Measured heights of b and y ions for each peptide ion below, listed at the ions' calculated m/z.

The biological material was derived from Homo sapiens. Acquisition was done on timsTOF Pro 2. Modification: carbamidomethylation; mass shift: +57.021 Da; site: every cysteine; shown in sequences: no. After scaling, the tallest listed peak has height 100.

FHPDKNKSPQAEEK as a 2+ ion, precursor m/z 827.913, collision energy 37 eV
476.235 100 y4
497.214 43 b4
625.309 39 b5
701.346 19 y6
1250.628 41 b11
1370.691 24 y12

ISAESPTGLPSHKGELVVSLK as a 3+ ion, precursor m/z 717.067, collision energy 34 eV
347.229 10 y3
401.203 22 b4
446.297 27 y4
488.235 30 b5
585.288 33 b6
589.296 11 b12 2+
647.380 10 y12 2+
703.922 45 y13 2+
732.433 69 y14 2+
743.357 10 b8
831.483 100 y16 2+
874.999 23 y17 2+
939.520 27 y18 2+
945.502 49 b19 2+
975.039 47 y19 2+
1018.555 31 y20 2+
1293.753 10 y12
1406.837 56 y13

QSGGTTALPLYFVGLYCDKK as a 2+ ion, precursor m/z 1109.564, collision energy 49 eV
273.119 78 b3
275.208 19 y2
390.235 100 y3
603.273 39 b7
713.329 24 y5
716.357 91 b8
883.434 87 y7
926.494 22 b10
1129.571 93 y9
1292.634 24 y10
1405.718 20 y11
1502.771 48 y12

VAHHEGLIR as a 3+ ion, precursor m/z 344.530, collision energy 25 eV
288.203 45 y2
308.172 25 b3
362.709 76 y6 2+
401.287 8 y3
458.309 89 y4
587.351 77 y5
724.410 100 y6
861.469 28 y7

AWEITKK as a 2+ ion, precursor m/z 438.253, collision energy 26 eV
258.124 54 b2
275.208 100 y2
376.255 33 y3
489.340 100 y4
618.382 90 y5

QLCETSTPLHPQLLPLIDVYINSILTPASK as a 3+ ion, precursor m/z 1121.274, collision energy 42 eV
402.235 76 y4
503.282 100 y5
616.366 78 y6
930.525 56 y9
971.527 47 b17 2+
1043.609 51 y10
1618.826 22 b14

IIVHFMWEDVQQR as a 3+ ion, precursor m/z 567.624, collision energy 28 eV
431.236 58 y3
463.303 27 b4
530.305 75 y4
610.371 9 b5
645.331 100 y5
741.412 41 b6
774.374 42 y6
960.453 22 y7
1056.534 11 b8
1091.494 21 y8

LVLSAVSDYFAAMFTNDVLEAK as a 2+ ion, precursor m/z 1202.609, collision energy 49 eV
484.313 67 b5
583.381 97 b6
670.413 72 b7
785.440 81 b8
1166.609 21 b11
1238.609 100 y11
1309.646 41 y12
1456.714 38 y13

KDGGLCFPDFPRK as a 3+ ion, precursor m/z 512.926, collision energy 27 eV
244.129 26 b2
303.214 25 y2
358.172 19 b4
380.211 100 y6 2+
400.267 20 y3
471.256 6 b5
547.335 48 y4
631.287 13 b6
662.362 32 y5
704.838 23 y12 2+
759.415 34 y6
778.355 7 b7
906.483 25 y7
990.435 53 b9
1066.514 33 y8